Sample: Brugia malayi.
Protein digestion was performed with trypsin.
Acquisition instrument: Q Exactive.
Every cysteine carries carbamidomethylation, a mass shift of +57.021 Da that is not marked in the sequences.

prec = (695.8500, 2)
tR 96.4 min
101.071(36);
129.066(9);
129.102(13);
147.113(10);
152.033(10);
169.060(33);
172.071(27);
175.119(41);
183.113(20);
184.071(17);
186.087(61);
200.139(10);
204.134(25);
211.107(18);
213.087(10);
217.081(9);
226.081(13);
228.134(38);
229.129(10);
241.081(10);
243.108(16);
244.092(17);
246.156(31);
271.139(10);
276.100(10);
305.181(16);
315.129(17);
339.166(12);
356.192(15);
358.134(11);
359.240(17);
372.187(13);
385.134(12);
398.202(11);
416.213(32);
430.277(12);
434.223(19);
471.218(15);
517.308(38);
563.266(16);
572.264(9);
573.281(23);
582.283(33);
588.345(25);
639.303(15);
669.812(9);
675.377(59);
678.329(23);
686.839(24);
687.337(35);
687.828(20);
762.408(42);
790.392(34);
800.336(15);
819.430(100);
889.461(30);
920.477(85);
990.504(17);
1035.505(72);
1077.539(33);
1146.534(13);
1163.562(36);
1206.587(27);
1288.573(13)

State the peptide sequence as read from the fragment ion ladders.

Precursor neutral mass is 1389.685 Da (m/z 695.8500, charge state 2+).

y series, read from the C-terminus, starting from water plus a proton (19.018):
y1 175.119: +156.101 = R
y2 246.156: +71.037 = A
y3 359.240: +113.084 = L/I
y4 430.277: +71.037 = A
y5 517.308: +87.031 = S
y6 588.345: +71.037 = A
y7 675.377: +87.032 = S
y8 762.408: +87.031 = S
y9 819.430: +57.022 = G
y10 920.477: +101.047 = T
y11 1035.505: +115.028 = D
y12 1163.562: +128.057 = Q
The gap from the last y ion to the whole peptide (MH+) is 227.13, which corresponds to possibly A + R, or L/I + N, or Q + V

b-ion ladder, read starting at the N-terminus, from a single proton (1.007):
b2 228.134: +227.127 = possibly A + R, or L/I + N, or Q + V
b3 356.192: +128.058 = Q
b4 471.218: +115.026 = D
b5 572.264: +101.046 = T

Result: <227.127>QDTGSSASALAR, incomplete where a mass is shown. L stands for leucine or isoleucine, which have the same mass.

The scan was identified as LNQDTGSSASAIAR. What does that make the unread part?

- LN: calculated 227.127, observed 227.127
The peptide's calculated mass is 1389.685 Da.

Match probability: 99%
Assigned peaks:
Q immonium	101.071
y1	175.119
a2	200.139
b2-NH3	211.107
int DT	217.081
b2	228.134
y2-NH3	229.129
int NQ	243.108
int QD	244.092
y2	246.156
b3-NH3	339.166
b3	356.192
int NQD	358.134
y3	359.240
y4	430.277
b4	471.218
y5	517.308
b5	572.264
y12-H2O^2	573.281
y12^2	582.283
y6	588.345
y13^2	639.303
y7	675.377
p-H2O^2	686.839
p-NH3^2	687.337
y8	762.408
y9	819.430
y10	920.477
y11	1035.505
y12-NH3	1146.534
y12	1163.562